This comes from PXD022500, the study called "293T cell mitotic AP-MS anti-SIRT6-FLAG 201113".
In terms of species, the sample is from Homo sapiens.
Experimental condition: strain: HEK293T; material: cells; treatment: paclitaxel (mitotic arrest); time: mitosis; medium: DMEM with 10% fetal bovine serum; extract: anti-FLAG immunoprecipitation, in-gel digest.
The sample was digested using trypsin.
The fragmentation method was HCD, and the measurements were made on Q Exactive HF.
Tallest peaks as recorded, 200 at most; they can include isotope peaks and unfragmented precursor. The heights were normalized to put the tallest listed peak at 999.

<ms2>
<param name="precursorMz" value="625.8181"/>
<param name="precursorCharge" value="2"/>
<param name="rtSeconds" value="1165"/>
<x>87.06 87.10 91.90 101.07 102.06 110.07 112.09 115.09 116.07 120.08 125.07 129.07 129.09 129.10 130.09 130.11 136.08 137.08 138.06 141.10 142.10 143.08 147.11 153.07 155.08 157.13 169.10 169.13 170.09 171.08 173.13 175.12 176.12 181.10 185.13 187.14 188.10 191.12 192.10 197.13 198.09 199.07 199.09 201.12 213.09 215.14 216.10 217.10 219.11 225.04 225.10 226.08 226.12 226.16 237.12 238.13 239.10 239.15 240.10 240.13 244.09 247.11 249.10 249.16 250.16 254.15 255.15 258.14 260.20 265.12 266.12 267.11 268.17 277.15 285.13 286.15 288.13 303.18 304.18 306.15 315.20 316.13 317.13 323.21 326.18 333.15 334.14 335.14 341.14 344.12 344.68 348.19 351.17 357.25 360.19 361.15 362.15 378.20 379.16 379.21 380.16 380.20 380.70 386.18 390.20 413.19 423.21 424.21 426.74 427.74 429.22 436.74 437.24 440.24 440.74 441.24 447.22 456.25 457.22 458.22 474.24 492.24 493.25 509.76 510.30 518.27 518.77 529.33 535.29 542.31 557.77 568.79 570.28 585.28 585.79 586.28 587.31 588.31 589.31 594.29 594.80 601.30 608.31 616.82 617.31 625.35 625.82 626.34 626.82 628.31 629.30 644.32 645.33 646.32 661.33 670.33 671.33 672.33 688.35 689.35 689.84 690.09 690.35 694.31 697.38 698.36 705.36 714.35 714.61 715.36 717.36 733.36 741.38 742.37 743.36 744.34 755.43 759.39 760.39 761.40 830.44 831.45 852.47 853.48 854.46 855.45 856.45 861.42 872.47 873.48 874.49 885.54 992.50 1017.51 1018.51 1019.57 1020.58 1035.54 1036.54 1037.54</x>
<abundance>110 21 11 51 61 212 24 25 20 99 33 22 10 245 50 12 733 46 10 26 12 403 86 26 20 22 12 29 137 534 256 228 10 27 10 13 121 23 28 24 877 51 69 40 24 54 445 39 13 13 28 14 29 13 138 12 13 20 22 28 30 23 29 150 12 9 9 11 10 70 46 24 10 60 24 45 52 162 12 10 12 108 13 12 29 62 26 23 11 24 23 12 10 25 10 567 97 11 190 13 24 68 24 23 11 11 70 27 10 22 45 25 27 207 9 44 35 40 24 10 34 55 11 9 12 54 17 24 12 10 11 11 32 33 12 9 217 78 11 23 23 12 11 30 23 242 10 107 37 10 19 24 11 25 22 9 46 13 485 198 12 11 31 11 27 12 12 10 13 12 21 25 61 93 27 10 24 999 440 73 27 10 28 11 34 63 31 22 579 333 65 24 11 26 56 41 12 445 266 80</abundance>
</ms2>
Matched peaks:
175.12 → y1 +R
303.18 → y2 +Q
440.24 → y3 +H
587.31 → y4 +F
688.35 → y5 +T
344.68 → y5 2+
759.39 → y6 +A
872.47 → y7 +L
436.74 → y7 2+
1035.54 → y8 +Y
518.27 → y8 2+
568.79 → y9 2+ +T
216.10 → b2 +[Carbamidomethyl]-GT
379.16 → b3 +Y
492.24 → b4 +L
286.15 → y2-NH3
423.21 → y3-NH3
671.33 → y5-NH3
741.38 → y6-H2O
742.37 → y6-NH3
854.46 → y7-H2O
855.45 → y7-NH3
427.74 → y7-H2O 2+
1018.51 → y8-NH3
509.76 → y8-NH3 2+
198.09 → b2-H2O
361.15 → b3-H2O
474.24 → b4-H2O
646.32 → b6-H2O
87.06 → a1
188.10 → a2
351.17 → a3
616.82 → prec-H2O 2+
617.31 → prec-NH3 2+
625.82 → prec 2+
157.13 → int LA-CO
185.13 → int LA
237.12 → int TY-CO
247.11 → int TY-H2O
249.16 → int YL-CO
265.12 → int TY
266.12 → int HQ
277.15 → int YL
285.13 → int FH
348.19 → int YLA
360.19 → int TYL-H2O
378.20 → int TYL
386.18 → int TFH
457.22 → int ATFH
101.07 → Imm-Q
110.07 → Imm-H
112.09 → Imm-R-NH3
120.08 → Imm-F
136.08 → Imm-Y
137.08 → Imm-Y M+1
176.12 → y1 M+1
199.09 → b2-H2O M+1
217.10 → b2 M+1
238.13 → int TY-CO M+1
250.16 → int YL-CO M+1
304.18 → y2 M+1
362.15 → b3-H2O M+1
380.16 → b3 M+1
424.21 → y3-NH3 M+1
437.24 → y7 2+ M+1
441.24 → y3 M+1
458.22 → int ATFH M+1
493.25 → b4 M+1
518.77 → y8 2+ M+1
588.31 → y4 M+1
672.33 → y5-NH3 M+1
689.35 → y5 M+1
690.35 → y5 M+2
760.39 → y6 M+1
761.40 → y6 M+2
856.45 → y7-NH3 M+1
873.48 → y7 M+1
874.49 → y7 M+2
1036.54 → y8 M+1
1037.54 → y8 M+2
Best candidate: [Carbamidomethyl]-GTYLATFHQR (75%)
Observed mass: 1249.622 Da